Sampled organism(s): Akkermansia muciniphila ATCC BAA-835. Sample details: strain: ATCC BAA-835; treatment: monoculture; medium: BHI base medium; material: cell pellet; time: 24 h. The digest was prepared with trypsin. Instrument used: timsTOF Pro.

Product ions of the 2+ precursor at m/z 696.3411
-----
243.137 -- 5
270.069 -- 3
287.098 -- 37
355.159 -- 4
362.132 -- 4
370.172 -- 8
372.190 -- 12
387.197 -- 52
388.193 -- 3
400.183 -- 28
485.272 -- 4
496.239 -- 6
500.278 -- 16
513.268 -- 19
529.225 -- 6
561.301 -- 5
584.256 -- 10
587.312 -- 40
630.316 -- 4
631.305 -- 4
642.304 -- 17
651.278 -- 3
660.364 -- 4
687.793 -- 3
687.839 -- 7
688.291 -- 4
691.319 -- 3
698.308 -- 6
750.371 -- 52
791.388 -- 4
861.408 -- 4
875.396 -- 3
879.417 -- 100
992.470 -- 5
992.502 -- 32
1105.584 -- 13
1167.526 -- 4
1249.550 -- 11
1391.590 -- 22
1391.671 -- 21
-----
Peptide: NGDIIEYSIPDR
Estimated confidence: 99%
Modified residues: none
Share of listed intensity explained: 79%
Bonds covered: 7 of 11
Source protein: Dihydroxy-acid dehydratase (ilvD, B2UR52)
Residues: 497-508
Taxon: Akkermansia muciniphila
Measured neutral mass: 1390.668 Da
Order taken from the database: N1-D3, P10-R12
Fragment ions:
270.07  b3-17
287.10  b3
370.17  y3-17
387.20  y3
400.18  b4
485.27  a5
496.24  b5-17
500.28  y4
513.27  b5
587.31  y5
630.32  y11-18^2+
642.30  b6
687.84  precursor-17^2+
750.37  y6
861.41  y7-18
879.42  y7
992.50  y8
1105.58  y9
1391.67  precursor